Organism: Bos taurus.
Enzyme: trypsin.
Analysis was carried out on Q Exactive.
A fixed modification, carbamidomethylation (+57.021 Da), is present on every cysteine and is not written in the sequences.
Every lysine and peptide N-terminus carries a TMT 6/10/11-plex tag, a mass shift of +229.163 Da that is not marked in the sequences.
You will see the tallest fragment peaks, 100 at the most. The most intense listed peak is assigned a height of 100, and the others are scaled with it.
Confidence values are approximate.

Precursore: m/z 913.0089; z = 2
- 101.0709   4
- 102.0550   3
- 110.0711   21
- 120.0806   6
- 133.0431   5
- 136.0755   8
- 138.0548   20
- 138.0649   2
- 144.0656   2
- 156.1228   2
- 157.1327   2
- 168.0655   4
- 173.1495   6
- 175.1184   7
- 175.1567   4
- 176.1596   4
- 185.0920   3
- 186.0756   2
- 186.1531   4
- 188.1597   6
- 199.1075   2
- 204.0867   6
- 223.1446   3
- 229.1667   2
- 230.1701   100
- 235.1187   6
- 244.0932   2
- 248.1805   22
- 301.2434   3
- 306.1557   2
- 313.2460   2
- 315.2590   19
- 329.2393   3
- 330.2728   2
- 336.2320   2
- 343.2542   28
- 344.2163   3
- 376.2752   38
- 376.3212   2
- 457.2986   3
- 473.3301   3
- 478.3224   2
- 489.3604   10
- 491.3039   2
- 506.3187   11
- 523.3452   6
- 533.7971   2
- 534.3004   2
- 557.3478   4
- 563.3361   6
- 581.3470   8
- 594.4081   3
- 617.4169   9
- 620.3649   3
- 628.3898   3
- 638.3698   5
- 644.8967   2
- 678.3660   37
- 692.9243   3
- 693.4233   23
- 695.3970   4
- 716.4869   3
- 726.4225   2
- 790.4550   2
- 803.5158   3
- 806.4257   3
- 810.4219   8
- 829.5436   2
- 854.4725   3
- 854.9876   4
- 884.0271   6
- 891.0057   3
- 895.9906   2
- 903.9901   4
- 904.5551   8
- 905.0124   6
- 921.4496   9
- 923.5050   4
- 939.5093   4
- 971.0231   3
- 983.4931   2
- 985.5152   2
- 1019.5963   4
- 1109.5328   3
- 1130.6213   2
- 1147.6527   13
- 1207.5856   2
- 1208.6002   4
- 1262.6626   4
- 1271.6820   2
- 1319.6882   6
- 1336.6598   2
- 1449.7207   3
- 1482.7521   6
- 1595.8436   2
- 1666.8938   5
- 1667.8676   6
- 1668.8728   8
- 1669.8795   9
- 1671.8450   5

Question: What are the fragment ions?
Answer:
  376.2752 y1 +K
  489.3604 y2 +L
  617.4169 y3 +Q
  716.4869 y4 +V
  803.5158 y5 +S
  904.5551 y6 +T
  1019.5963 y7 +D
  1147.6527 y8 +Q
  1262.6626 y9 +N[Deamidated]
  1319.6882 y10 +G
  1482.7521 y11 +Y
  343.2542 b1 +I
  506.3187 b2 +Y
  563.3361 b3 +G
  678.3660 b4 +N[Deamidated]
  806.4257 b5 +Q
  921.4496 b6 +D
  1109.5328 b8 +TS
  1208.6002 b9 +V
  1336.6598 b10 +Q
  1130.6213 y8-NH3
  315.2590 a1
  478.3224 a2
  101.0709 immonium Q
  136.0755 immonium Y
  230.1701 tag ion

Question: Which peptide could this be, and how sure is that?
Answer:
- IYGN[Deamidated]QDTSVQLK, secure

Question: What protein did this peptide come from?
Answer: Inter-alpha-trypsin inhibitor heavy chain 2 (ITIH2, A0AAA9RW75), residues 549 to 560.

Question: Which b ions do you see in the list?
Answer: b1, b2, b3, b4, b5, b6, b8, b9 and b10.